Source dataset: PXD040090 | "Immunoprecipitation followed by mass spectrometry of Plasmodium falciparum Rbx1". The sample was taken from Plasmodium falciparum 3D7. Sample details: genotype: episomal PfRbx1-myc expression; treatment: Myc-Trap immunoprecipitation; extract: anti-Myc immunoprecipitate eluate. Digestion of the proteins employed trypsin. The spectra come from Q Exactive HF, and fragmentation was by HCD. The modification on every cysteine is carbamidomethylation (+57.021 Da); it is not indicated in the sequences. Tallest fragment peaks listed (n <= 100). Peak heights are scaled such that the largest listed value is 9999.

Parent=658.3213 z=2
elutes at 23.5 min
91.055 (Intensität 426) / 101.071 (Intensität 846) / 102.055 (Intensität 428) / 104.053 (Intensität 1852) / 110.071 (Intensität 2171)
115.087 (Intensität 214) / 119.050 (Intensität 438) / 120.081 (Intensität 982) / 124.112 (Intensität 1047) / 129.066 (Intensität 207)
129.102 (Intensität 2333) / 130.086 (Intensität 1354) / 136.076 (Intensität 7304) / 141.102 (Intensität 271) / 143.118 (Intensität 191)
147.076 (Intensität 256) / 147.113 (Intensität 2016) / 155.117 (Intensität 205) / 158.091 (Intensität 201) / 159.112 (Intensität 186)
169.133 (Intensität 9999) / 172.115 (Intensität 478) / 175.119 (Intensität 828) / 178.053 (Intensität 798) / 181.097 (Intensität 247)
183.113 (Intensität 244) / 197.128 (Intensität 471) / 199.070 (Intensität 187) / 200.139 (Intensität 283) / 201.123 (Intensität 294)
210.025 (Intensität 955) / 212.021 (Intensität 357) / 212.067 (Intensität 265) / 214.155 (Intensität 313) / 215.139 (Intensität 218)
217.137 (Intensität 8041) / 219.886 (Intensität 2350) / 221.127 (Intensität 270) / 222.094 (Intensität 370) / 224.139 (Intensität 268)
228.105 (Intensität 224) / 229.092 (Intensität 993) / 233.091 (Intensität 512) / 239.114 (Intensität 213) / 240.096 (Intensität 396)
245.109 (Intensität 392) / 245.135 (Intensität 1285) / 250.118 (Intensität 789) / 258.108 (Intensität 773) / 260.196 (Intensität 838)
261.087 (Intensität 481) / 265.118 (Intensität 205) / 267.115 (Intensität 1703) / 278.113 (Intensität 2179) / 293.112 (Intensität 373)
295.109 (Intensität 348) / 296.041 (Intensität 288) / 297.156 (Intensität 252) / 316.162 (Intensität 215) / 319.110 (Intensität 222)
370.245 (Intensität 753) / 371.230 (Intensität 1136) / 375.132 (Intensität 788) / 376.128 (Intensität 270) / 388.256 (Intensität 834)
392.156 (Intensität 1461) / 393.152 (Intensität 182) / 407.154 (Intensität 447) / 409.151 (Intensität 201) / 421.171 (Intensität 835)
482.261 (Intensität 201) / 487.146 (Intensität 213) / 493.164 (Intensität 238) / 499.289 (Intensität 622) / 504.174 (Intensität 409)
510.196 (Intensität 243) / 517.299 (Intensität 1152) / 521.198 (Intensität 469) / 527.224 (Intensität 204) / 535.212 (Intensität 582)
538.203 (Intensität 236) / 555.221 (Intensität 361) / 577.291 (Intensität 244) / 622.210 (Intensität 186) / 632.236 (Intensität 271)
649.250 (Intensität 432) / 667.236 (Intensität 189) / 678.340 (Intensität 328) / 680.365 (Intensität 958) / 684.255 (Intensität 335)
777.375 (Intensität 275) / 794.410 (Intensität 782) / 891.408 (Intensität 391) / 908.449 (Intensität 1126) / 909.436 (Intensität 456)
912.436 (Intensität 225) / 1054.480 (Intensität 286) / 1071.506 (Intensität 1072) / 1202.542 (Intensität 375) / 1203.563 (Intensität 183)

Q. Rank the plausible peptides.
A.
  IMYNNYEQIK (prob. 0.99)

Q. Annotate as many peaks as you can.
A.
101.071,imm(Q)
102.055,imm(E)
104.053,imm(M)
129.102,y1-18
130.086,y1-17
136.076,imm(Y)
147.113,y1
217.137,a2
245.135,b2
260.196,y2
370.245,y3-18
371.230,y3-17
388.256,y3
392.156,int(YNN)
407.154,int(NYE)
421.171,int(YEQ)
499.289,y4-18
517.299,y4
521.198,int(NNYE)
535.212,int(NYEQ)
555.221,int(YNNY)
680.365,y5
777.375,y6-17
794.410,y6
891.408,y7-17
908.449,y7
1054.480,y8-17
1071.506,y8
1202.542,y9